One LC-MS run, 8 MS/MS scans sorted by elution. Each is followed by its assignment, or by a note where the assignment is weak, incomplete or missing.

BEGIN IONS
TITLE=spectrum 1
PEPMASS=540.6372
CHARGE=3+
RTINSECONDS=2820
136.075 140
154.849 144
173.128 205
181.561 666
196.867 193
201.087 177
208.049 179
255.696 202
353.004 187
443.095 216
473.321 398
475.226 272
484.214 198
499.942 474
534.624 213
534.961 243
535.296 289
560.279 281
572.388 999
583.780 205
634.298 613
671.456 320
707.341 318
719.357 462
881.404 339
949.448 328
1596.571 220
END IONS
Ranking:
1) RTNSTFNQVVLK(+57.02)R, probability 0.40
Fragment annotation: 473.321 y3, 475.226 b8++, 534.961 p-NH3+++, 535.296 p-NH3+++ isotope, 560.279 b5, 572.388 y4, 671.456 y5, 707.341 b6, 949.448 b8

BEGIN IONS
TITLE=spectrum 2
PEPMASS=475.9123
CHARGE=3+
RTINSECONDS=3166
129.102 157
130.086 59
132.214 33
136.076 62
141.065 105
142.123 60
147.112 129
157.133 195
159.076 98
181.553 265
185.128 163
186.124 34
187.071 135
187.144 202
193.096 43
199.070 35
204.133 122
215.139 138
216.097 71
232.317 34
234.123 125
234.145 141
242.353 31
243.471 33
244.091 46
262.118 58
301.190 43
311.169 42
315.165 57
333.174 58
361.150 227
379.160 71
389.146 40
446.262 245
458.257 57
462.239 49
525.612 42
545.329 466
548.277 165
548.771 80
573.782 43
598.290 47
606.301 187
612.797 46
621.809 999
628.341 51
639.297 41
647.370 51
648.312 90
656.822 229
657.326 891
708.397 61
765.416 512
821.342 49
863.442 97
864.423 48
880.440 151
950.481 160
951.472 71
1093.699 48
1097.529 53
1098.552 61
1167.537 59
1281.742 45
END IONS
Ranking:
1) ITNFSTDIK(+57.02)DSK, probability 0.50
2) ITNFSTDIKD(+57.02)SK, probability 0.20
Positional isomers that this scan does not fully resolve.
Fragment annotation (top candidate): 129.102 y1-H2O, 130.086 y1-NH3, 147.112 y1, 187.144 a2, 215.139 b2, 234.145 y2, 301.190 a3, 311.169 b3-H2O, 606.301 y10++, 647.370 y5, 648.312 y11-NH3++, 656.822 y11++, 863.442 y7, 950.481 y8, 1097.529 y9

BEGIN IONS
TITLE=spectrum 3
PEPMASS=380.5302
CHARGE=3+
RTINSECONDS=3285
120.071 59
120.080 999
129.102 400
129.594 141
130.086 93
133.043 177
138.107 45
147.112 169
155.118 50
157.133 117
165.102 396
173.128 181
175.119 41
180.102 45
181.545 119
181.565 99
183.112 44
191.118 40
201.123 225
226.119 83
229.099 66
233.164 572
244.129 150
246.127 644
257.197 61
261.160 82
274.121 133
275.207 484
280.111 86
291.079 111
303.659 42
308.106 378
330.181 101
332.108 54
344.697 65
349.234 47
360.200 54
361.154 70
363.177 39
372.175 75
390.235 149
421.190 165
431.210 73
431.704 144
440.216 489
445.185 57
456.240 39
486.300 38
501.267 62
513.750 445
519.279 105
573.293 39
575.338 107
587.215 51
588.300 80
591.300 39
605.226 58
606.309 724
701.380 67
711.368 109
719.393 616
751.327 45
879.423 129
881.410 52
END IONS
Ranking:
1) LFC(+57.02)LSEDKK, probability 0.99
Calculated monoisotopic mass: 1138.5692 Da
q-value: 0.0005
Fragment annotation: 120.080 Imm-F, 129.102 y1-H2O, 129.594 y2-NH3++, 130.086 y1-NH3, 133.043 Imm-C(cam), 138.107 y2++, 147.112 y1, 173.128 internal LS-CO, 183.112 internal LS-H2O, 201.123 internal LS, 233.164 a2, 244.129 internal DK, 246.127 internal C(+57.02)L-CO, 257.197 y2-H2O, 261.160 b2, 274.121 internal C(+57.02)L, 275.207 y2, 280.111 internal FC(+57.02)-CO, 303.659 y5++, 308.106 internal FC(+57.02), 332.108 internal SED, 360.200 y6++, 361.154 internal C(+57.02)LS, 390.235 y3, 421.190 b3, 431.210 y7-H2O++, 431.704 y7-NH3++, 440.216 y7++, 501.267 y4-H2O, 513.750 y8++, 519.279 y4, 588.300 y5-H2O, 606.309 y5, 701.380 y6-H2O, 719.393 y6, 879.423 y7

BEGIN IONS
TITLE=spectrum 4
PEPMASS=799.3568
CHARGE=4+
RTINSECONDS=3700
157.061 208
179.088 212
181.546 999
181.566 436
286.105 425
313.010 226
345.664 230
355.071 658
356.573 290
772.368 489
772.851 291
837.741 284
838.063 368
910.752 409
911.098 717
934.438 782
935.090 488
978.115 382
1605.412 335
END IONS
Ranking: unidentified

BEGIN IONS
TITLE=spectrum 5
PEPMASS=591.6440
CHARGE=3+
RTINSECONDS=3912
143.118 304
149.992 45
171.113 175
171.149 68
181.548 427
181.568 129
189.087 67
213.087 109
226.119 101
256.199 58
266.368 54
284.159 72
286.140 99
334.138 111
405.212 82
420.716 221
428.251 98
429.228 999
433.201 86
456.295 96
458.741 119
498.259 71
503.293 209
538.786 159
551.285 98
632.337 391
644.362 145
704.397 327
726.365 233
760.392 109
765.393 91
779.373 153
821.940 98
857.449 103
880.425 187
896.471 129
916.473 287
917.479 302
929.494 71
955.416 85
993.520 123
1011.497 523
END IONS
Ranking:
1) (+57.02)-LYKELPDPQESIQR, probability 0.25
2) LYK(+57.02)ELPDPQESIQR, probability 0.05
Positional isomers that this scan does not fully resolve.
Fragment annotation (top candidate): 143.118 a1, 171.113 b1, 213.087 internal PD, 226.119 internal PQ, 420.716 y7-NH3++, 429.228 y7++, 458.741 b7++, 498.259 b8-H2O++, 503.293 y4, 632.337 y5, 704.397 b5, 760.392 y6, 857.449 y7, 916.473 b7, 917.479 b7 isotope

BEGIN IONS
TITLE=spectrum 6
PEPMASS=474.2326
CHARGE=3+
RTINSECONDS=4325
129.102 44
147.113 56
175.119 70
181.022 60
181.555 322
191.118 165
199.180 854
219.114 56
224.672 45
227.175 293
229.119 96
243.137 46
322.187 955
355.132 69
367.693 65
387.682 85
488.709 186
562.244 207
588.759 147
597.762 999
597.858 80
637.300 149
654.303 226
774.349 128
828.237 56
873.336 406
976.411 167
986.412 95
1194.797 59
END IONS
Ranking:
1) IIAFSDHAEDFR, probability 0.99
Calculated monoisotopic mass: 1419.6783 Da
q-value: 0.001
Fragment annotation: 175.119 y1, 199.180 a2, 219.114 y3++, 227.175 b2, 322.187 y2, 387.682 y6++, 488.709 y8++, 562.244 y9++, 588.759 y10-H2O++, 597.762 y10++, 637.300 y5, 654.303 y11++, 774.349 y6, 976.411 y8

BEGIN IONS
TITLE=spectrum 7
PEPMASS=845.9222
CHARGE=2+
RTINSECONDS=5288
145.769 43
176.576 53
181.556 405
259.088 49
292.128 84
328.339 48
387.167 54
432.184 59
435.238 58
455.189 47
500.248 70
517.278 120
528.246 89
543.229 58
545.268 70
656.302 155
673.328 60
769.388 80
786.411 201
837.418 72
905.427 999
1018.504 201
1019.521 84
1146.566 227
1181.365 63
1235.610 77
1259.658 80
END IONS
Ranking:
1) GPNYLQIPVNC(+57.02)PYR, probability 0.90
Calculated monoisotopic mass: 1689.8297 Da
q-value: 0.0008
Fragment annotation: 432.184 b4, 435.238 y3, 517.278 a5, 528.246 b5-NH3, 545.268 b5, 656.302 b6-NH3, 673.328 b6, 769.388 b7-NH3, 786.411 b7, 837.418 p-NH3++, 905.427 y7, 1018.504 y8, 1146.566 y9, 1259.658 y10

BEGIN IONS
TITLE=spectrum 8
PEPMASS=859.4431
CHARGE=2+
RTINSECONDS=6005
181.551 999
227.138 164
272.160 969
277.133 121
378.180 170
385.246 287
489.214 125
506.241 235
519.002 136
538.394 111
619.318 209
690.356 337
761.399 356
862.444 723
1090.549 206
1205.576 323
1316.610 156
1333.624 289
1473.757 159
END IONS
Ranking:
1) SALLQDDITAAIQC(+57.02)AK, probability 0.99
Calculated monoisotopic mass: 1716.8716 Da
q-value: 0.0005
Fragment annotation: 272.160 b3, 378.180 y3, 385.246 b4, 489.214 y4-NH3, 506.241 y4, 619.318 y5, 690.356 y6, 761.399 y7, 862.444 y8, 1090.549 y10, 1205.576 y11, 1316.610 y12-NH3, 1333.624 y12

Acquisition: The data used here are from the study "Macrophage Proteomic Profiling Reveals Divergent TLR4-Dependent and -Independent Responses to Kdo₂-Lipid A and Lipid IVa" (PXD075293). The sample derives from Mus musculus. Recorded for this sample: strain: immortalized bone-marrow-derived macrophages (iBMDM); material: cells; genotype: AOAH knockout; treatment: Pam3CSK4 priming then transfected Kdo2-lipid A (double stimulation); time: 6 h priming then 24 h transfection. Proteins were cut into peptides with trypsin. Fragmentation: HCD; instrument: LTQ Orbitrap Elite.